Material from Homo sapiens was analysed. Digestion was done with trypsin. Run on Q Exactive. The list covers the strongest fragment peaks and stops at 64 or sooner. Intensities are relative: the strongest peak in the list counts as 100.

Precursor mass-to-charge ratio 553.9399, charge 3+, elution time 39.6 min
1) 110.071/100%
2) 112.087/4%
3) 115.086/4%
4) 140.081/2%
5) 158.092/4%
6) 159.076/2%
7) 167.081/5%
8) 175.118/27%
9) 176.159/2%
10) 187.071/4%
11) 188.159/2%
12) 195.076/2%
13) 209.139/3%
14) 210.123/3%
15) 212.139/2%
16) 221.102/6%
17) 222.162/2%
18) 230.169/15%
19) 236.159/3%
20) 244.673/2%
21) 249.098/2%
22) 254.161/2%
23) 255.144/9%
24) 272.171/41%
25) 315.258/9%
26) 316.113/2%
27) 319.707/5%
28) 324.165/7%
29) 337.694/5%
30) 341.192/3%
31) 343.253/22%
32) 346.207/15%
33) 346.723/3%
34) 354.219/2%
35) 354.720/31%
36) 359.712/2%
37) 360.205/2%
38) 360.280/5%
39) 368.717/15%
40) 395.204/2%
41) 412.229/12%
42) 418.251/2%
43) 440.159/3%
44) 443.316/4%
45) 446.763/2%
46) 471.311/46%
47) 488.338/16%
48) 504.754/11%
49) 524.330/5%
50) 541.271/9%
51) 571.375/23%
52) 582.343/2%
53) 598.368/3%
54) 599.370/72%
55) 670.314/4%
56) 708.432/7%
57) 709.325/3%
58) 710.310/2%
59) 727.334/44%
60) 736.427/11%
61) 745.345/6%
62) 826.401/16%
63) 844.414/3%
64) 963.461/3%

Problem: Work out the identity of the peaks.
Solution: {"175.118": "y1", "272.171": "y2", "343.253": "b1", "471.311": "b2", "599.370": "b3", "736.427": "b4", "368.717": "b4(2+)", "418.251": "b5(2+)", "446.763": "b6(2+)", "158.092": "y1-17", "254.161": "y2-18", "255.144": "y2-17", "341.192": "y3-98", "412.229": "y4-98", "541.271": "y5-98", "670.314": "y6-98", "727.334": "y7-98", "826.401": "y8-98", "963.461": "y9-98", "582.343": "b3-17", "359.712": "b4-18(2+)", "360.205": "b4-17(2+)", "315.258": "a1", "443.316": "a2", "571.375": "a3", "708.432": "a4", "159.076": "int GE-28", "187.071": "int GE", "316.113": "int GEE", "110.071": "Imm-H", "112.087": "Imm-R-17", "230.169": "cleaved tag"}

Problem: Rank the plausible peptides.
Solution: [+229.1629]-IQQHVGEEAS[+79.9663]PR (0.99)

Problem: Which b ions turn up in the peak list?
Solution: b1, b2, b3, b4, b5 and b6.

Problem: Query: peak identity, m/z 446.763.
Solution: The ion b6(2+) accounts for m/z 446.763: the first 6 residues (IQQHVG), charge 2+.

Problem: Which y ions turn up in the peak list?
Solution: y1 and y2.